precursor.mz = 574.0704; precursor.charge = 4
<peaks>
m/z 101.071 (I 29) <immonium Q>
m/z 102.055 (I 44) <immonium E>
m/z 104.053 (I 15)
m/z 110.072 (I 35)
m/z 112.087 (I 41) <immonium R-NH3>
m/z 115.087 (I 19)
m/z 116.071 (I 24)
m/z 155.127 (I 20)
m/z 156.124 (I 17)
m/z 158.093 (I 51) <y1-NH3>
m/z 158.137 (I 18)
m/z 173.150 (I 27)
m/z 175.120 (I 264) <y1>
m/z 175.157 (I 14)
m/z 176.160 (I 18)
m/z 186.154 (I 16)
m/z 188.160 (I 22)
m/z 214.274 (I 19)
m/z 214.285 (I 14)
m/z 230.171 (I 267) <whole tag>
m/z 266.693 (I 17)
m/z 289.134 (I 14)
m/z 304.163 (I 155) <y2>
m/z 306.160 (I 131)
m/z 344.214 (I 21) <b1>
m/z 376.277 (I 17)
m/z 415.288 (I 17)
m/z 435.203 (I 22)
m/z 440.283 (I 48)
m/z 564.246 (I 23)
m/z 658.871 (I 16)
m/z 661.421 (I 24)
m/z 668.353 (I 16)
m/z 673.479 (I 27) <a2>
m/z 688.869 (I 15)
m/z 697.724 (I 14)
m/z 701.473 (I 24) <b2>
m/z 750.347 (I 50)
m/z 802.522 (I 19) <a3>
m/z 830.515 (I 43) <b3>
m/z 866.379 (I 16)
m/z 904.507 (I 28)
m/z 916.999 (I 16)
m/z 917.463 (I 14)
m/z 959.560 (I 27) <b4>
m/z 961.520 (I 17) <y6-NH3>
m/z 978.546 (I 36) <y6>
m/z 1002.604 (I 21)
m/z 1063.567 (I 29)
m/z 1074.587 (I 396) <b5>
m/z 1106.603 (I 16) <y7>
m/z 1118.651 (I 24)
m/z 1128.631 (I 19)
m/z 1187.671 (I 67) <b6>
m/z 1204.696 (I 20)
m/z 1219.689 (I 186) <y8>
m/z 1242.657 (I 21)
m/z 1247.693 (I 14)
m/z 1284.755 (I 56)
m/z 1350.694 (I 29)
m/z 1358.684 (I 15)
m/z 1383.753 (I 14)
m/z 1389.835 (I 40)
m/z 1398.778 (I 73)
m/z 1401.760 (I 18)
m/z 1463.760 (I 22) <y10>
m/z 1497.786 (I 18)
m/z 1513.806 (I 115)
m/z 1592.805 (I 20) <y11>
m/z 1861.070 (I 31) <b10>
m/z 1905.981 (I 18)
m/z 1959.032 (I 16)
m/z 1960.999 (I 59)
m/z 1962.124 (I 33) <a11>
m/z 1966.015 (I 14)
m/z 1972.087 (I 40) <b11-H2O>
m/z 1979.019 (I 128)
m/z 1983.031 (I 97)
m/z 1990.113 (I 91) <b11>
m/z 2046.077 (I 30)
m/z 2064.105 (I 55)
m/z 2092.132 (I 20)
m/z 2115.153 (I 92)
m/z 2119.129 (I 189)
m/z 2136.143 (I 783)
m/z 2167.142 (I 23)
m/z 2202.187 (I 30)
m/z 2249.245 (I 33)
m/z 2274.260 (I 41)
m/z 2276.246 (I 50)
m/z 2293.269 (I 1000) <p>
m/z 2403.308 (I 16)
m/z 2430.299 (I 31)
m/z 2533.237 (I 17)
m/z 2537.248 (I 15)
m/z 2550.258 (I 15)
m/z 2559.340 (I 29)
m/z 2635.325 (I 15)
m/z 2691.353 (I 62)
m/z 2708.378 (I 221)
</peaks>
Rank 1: (tmt)-NK(tmt)EEDLQSTK(tmt)EER
Posterior probability: 99%
Modified residues: a TMT 6/10/11-plex tag on the N-terminus, a TMT 6/10/11-plex tag on K2 and a TMT 6/10/11-plex tag on K10
Molecular formula: C88[13C]12H168N23[15N]3O34
Theoretical neutral mass: 2292.2530 Da
Share of listed intensity explained: 47%
Protein's organism: Homo sapiens
Neutral mass: 2292.252 Da
Order not shown by the fragments: S8-K10

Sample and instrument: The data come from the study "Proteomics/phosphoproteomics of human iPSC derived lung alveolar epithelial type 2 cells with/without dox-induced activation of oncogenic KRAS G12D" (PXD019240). Sample: Homo sapiens. Experimental condition: strain: iPSC line with NKX2-1 GFP and SFTPC tdTomato reporters; material: iPSC-derived alveolar epithelial type 2 cells; genotype: doxycycline-inducible KRAS G12D in AAVS1; extract: whole proteome; tmt mix: doxycycline vs vehicle. Digestion enzyme: trypsin. Acquired on Q Exactive HF-X. Multiply charged fragments may be listed at their singly charged m/z, since the data were charge-deconvoluted.